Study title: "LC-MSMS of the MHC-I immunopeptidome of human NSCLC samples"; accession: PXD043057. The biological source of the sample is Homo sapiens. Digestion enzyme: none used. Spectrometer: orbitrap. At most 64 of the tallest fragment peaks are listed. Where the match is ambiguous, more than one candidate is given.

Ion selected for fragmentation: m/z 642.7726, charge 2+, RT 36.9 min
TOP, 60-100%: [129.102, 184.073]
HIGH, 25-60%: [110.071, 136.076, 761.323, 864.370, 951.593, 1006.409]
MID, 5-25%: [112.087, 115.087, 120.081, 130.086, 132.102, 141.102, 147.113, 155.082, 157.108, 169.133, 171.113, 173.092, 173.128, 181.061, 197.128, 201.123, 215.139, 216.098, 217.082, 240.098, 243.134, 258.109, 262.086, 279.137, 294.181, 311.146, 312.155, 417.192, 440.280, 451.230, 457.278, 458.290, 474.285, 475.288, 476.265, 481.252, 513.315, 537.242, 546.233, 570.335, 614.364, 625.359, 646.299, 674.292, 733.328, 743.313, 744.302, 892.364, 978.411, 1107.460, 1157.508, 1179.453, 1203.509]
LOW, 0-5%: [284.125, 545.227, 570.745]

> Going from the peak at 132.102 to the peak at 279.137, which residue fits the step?
The gap equals 147.035 and corresponds to methionine (M) with oxidation, which has a residue mass of 147.035.

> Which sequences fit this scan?
REMEQSMNM(+15.99)L, very strong, 99%

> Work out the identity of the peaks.
112.087 immonium R-NH3; 132.102 y1; 215.139 y2-CH4SO; 279.137 y2; 417.192 b3; 546.233 b4; 646.299 a5; 674.292 b5; 733.328 a6; 743.313 b6-H2O; 744.302 b6-NH3; 761.323 b6; 864.370 a7; 892.364 b7; 978.411 a8; 1006.409 b8

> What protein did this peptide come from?
Endoplasmic reticulum membrane protein complex subunit 7 (EMC7, Q9NPA0), residues 192 to 201.

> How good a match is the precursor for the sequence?
The theoretical value, m/z 642.7727, yields a relative error of -0.1 ppm.

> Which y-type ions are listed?
y1 and y2.

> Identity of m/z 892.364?
You are looking at b7 at m/z 892.364, which corresponds to the first 7 residues (REMEQSM), charge 1+.